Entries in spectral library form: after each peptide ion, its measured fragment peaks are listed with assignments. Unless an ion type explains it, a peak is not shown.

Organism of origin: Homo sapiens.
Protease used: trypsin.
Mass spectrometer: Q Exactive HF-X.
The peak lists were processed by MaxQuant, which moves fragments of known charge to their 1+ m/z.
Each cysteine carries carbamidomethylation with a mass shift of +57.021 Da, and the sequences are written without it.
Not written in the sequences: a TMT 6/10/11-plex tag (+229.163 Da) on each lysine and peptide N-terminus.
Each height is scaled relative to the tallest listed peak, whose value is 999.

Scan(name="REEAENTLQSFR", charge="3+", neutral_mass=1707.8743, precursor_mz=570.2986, mz=np.array([101.071,102.055,112.087,120.081,158.092,175.119,193.639,198.087,207.113,216.098,230.170,235.107,258.161,305.161,322.188,392.192,409.219,498.287,519.267,520.250,537.278,616.361,627.330,644.356,650.363,650.838,687.398,698.367,715.393,751.410,827.410,844.436,848.425,865.453,930.483,941.452,958.479,994.494,1031.532,1041.514,1059.527,1065.533,1144.615,1154.597,1172.610,1369.689,1387.700,1708.880]), intensity=np.array([52,77,52,142,83,258,38,34,57,34,147,35,50,69,41,28,142,53,36,69,298,153,138,219,151,82,62,97,54,118,80,199,30,128,73,69,243,31,251,144,317,49,67,41,151,61,46,999]), ion=["immonium Q","immonium E","immonium R-NH3","immonium F","y1-NH3","y1","b1++","internal NT-H2O","internal SF-CO","internal NT","tag ion","internal SF","b2++","y2-NH3","y2","y3-NH3","y3","b2-NH3","y4-H2O","y4-NH3","y4","a3","b3-NH3","b3","y5","b9++","a4","b4-NH3","b4","y6","b5-NH3","b5","y7-NH3","y7","a6","b6-NH3","b6","y8","a7","b7-H2O","b7","y9","a8","b8-H2O","b8","b10-H2O","b10","prec"])
Assignment confidence: confident